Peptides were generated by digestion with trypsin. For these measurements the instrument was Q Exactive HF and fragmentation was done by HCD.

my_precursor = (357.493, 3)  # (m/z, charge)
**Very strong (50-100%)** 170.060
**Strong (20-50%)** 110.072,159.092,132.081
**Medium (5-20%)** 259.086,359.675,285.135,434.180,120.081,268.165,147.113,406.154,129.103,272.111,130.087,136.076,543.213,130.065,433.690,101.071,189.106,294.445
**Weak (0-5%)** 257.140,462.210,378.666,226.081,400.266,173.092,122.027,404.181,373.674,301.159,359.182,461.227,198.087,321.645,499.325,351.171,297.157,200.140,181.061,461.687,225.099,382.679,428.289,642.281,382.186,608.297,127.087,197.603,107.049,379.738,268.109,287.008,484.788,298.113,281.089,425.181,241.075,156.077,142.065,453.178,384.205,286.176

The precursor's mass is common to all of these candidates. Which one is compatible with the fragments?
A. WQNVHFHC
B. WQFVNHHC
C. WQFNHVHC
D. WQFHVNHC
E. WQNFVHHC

The answer is A.

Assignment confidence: 99%
Annotation:
mz,ion
101.071,imm Q
110.072,imm H
120.081,imm F
122.027,y1
159.092,imm W
241.075,y2-H2O
259.086,y2
272.111,y4 2+
321.645,y5 2+
378.666,y6 2+
384.205,internal-VHF
406.154,y3
434.180,y7-NH3 2+
543.213,y4
642.281,y5